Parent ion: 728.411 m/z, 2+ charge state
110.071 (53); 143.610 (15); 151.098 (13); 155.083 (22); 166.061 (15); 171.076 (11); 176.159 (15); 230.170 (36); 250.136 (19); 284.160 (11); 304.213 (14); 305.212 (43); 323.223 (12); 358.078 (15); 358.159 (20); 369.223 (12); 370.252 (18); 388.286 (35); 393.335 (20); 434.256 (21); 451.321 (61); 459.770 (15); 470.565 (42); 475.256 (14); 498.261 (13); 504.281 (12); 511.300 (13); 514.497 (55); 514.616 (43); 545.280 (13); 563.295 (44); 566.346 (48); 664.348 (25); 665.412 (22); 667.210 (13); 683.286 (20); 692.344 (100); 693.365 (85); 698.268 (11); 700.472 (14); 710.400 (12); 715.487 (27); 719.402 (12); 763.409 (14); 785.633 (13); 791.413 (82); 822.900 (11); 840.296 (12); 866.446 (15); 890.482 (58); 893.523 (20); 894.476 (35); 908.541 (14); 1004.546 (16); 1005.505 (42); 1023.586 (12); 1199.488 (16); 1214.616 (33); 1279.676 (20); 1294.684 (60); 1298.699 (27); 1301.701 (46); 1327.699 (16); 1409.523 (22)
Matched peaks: 692.344 (b_3); 791.413 (b_4); 451.321 (y_1); 890.482 (b_5); 566.346 (y_2); 563.295 (b_2); 305.212 (whole tag); 1005.505 (b_6); 664.348 (a_3); 665.412 (y_3); 434.256 (b_1); 893.523 (y_5); 358.159 (int. EEV); 1004.546 (y_6-H2O); 545.280 (b_2-H2O); 719.402 (parent-H2O++)
Call: [TMTpro]-EEEVVDK[TMTpro] (98%)
Modifications: a TMTpro tag on the N-terminus and a TMTpro tag on K7; Monoisotopic mass: 1454.8114 Da; Matched intensity: 36%; Protein's organism: Homo sapiens; Precursor neutral mass: 1454.807 Da; Order taken from the database: none

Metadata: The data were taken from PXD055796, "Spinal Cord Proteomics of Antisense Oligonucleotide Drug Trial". Organism(s): Homo sapiens. Recorded for this sample: run type: fraction series; material: spinal cord tissue; extract: high-pH reversed-phase peptide fraction; fraction: 28. Proteolysis: trypsin. Fragment spectra were generated by HCD and measured on Orbitrap Astral.